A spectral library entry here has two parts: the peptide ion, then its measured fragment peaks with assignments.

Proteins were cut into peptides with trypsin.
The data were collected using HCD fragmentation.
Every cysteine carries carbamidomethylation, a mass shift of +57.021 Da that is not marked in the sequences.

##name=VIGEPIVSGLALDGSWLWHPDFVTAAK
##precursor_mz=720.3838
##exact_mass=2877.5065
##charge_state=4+
idx	mass	intensity	ion
1	848.450	100	y8
2	211.144	65	PI internal
3	213.160	51	b2
4	310.212	46	PIV internal
5	985.505	36	y9
6	390.234	36	y4
7	218.150	32	y2
8	258.145	29	SGL internal
9	609.361	29	b6
10	1171.585	27	y10
11	852.481	25	b9
12	324.145	23	WH internal
13	284.124	23	GEP internal
14	289.186	22	y3
15	229.118	21	LD internal
16	496.276	20	b5
17	360.155	19	PDF internal
18	270.181	19	b3
19	226.119	18	VSG-18 internal
20	201.124	17	y2-17
21	399.224	16	b4
22	428.155	16
23	329.182	16	SGLA internal
24	300.151	14
25	636.374	14	y6
26	331.140	14	GSW internal
27	967.485	14
28	244.129	14	VSG internal
29	313.128	13	GSW-18 internal
30	631.306	12	PDFVTA internal
31	493.260	12	y9(2+)
32	274.118	12	SW internal
33	559.254	12
34	444.220	12	GSWL internal
35	882.390	11
36	284.197	11
37	541.242	11
38	745.340	10
39	865.414	10	y15(2+)
40	751.392	10	y7
$$$$
Confidence: 0.99

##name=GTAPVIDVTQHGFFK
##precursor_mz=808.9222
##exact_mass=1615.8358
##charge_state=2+
idx	mass	intensity	ion
1	169.134	100
2	197.129	61
3	136.076	39
4	141.066	26	b2-18
5	129.102	21	y1-18
6	169.097	19
7	635.335	18	y5
8	425.242	18	PVID internal
9	212.103	18	b3-18
10	120.081	18	Imm-F
11	147.113	17	y1
12	1078.541	17	y9
13	226.119	15
14	864.442	15	y7
15	175.118	14
16	963.507	14	y8
17	130.086	14	y1-17
18	141.102	14
19	235.143	13
20	115.087	13
21	195.089	12
22	310.213	12	PVI internal
23	268.166	11	APV internal
24	294.183	11	y2
25	1387.692	11
26	185.165	11
27	498.269	11	y4
28	263.139	10
29	1191.617	10	y10
30	389.163	10
31	230.114	10	b3
32	159.076	10	b2
33	167.082	9
34	163.960	9
35	427.887	9
36	611.916	8
37	266.150	8
38	222.126	8
39	244.093	8
40	292.725	8
$$$$
Confidence: 0.99